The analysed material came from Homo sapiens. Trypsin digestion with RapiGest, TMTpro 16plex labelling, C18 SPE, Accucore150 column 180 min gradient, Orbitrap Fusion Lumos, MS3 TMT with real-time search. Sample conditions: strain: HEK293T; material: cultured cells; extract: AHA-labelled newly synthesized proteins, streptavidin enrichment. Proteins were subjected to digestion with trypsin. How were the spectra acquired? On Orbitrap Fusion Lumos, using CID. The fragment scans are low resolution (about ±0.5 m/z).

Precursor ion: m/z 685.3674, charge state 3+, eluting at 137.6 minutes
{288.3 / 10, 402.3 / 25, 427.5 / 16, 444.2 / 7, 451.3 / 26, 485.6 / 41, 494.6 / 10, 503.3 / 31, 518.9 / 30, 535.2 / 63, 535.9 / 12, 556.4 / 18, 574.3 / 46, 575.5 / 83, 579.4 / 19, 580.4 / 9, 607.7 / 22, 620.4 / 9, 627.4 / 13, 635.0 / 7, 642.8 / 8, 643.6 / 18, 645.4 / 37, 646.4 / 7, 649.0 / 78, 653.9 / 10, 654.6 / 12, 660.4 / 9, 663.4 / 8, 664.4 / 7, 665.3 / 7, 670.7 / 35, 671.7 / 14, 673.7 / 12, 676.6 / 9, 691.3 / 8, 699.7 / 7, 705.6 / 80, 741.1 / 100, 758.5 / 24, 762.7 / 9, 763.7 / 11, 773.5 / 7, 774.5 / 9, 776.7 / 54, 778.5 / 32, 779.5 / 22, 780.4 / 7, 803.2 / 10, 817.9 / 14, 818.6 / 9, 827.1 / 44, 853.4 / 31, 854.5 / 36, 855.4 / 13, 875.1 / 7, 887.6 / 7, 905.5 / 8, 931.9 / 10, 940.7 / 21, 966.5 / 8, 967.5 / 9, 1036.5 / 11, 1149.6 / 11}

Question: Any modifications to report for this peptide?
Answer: Yes, it has a TMTpro tag on the N-terminus.

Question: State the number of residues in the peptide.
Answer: 15 amino acid residues.

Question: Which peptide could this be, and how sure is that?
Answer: [TMTpro]-QDDPFELFIAATNIR [confident]

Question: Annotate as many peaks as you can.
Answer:
b10^2+	741.1
b7^2+	575.5
b9^2+	705.6
b8^2+	649.0
b11^2+	776.7
y5	574.3
b12^2+	827.1
y6	645.4
y4	503.3
y3	402.3
y7	758.5
b14^2+	940.7
y5-H2O	556.4
b12-H2O^2+	817.9
y6-H2O	627.4
b7	1149.6
b6	1036.5
y2	288.3
b3	663.4
y8	905.5
b13-H2O^2+	875.1
y8-H2O	887.6

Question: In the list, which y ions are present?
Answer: y2, y3, y4, y5, y6, y7 and y8.

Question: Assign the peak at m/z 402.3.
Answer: The ion y3 accounts for m/z 402.3: the last 3 residues (NIR), charge 1+.

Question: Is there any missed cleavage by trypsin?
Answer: No missed sites.

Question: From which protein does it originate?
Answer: RNA cytidine acetyltransferase (NAT10, Q9H0A0), residues 89 to 103.